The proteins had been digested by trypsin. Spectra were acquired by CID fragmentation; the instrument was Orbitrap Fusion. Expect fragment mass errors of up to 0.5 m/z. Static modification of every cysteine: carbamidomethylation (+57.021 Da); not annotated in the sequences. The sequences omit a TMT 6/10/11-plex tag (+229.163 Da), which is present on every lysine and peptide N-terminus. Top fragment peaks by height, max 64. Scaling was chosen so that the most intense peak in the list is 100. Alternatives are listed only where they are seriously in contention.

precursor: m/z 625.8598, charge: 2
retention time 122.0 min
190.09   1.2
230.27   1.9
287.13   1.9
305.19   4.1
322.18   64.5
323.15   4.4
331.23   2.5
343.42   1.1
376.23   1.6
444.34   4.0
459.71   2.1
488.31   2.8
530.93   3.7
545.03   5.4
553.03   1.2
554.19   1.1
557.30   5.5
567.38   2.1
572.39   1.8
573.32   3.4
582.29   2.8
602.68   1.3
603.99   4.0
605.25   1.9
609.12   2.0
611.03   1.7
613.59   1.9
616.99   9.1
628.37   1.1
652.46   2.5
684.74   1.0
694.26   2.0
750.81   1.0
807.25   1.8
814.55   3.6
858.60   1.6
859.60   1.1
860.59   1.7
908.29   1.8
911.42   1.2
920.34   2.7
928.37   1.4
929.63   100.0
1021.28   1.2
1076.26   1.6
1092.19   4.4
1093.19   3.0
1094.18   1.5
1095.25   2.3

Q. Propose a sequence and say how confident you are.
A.
1. TIIAWDFR 99%

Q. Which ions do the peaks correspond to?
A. 322.18 = y2, 694.26 = y5, 920.34 = y7, 331.23 = b1, 444.34 = b2, 557.30 = b3, 814.55 = b5, 929.63 = b6, 305.19 = y2-NH3, 616.99 = p-H2O++